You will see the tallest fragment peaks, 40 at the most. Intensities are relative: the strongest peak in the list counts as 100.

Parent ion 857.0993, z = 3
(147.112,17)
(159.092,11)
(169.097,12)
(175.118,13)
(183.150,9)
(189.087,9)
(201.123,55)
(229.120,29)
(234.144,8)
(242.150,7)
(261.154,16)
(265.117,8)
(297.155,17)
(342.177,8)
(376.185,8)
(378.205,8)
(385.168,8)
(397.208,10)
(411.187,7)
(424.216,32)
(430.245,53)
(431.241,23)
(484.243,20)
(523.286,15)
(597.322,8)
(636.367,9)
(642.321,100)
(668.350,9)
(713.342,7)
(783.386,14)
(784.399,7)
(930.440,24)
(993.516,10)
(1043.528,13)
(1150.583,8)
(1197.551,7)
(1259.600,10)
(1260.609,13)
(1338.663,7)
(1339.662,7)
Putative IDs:
1. STPASEINTPAQISELFDAISYSK, 90%
Modified residues: none | Formula: C113H177N27O41 | Calculated monoisotopic mass: 2568.2595 Da | Precursor mass error: +6.4 ppm | Intensity explained: 28% | Bond coverage: 11 of 23 | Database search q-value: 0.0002 | Protein match: Aminopeptidase N (ANPEP, P15144) | Position in protein: 456-479 | Organism: Homo sapiens | Measured neutral mass: 2568.276 Da
Annotation: [(147.11, "y1"), (189.09, "b2"), (234.14, "y2"), (297.16, "internal-PAQ"), (376.19, "internal-LFD"), (385.17, "internal-PASE"), (397.21, "y3"), (484.24, "y4"), (597.32, "y5"), (668.35, "y6"), (783.39, "y7"), (930.44, "y8"), (1043.53, "y9"), (1259.60, "y11"), (1260.61, "y11 13C")]

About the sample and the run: Sample source (organism): Homo sapiens. Recorded for this sample: material: seminal plasma; clinical group: healthy normozoospermic fertile. The protease here was trypsin. Mass spectrometer used: Q Exactive HF.